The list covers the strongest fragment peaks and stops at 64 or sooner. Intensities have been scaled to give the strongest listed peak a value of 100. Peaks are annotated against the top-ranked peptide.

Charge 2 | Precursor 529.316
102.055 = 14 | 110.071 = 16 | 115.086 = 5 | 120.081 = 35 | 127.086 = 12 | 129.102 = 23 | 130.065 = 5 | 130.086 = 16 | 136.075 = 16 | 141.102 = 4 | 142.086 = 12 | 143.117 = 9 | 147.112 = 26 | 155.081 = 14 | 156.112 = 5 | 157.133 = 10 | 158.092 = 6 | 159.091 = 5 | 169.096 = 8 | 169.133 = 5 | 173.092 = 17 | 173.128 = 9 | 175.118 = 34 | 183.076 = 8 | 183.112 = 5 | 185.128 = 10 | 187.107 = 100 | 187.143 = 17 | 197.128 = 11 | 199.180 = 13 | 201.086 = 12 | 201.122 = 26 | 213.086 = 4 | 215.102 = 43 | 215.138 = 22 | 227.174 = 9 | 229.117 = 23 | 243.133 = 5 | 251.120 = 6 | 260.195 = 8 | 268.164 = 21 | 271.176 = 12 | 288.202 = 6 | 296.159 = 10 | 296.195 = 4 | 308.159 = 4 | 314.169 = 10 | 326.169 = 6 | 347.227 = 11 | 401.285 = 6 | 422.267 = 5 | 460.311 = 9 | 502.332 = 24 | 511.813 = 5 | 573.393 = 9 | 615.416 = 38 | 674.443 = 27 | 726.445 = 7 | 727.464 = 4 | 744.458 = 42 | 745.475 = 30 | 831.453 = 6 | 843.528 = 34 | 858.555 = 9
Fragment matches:
  175.12 y1
  288.20 y2
  401.29 y3
  502.33 y4
  615.42 y5
  744.46 y6
  843.53 y7
  422.27 y7 2+
  215.10 b2
  314.17 b3
  158.09 y1-NH3
  271.18 y2-NH3
  726.45 y6-H2O
  296.16 b3-H2O
  187.11 a2
  102.06 E immonium
First choice: DVVELTILR, 99%
Calculated mass: 1056.6179 Da
Share of listed intensity explained: 40%
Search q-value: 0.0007
Order not shown by the fragments: D1-V2

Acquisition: Organism: Brugia malayi. Protease used: trypsin. Instrument: Q Exactive (fragmentation by HCD).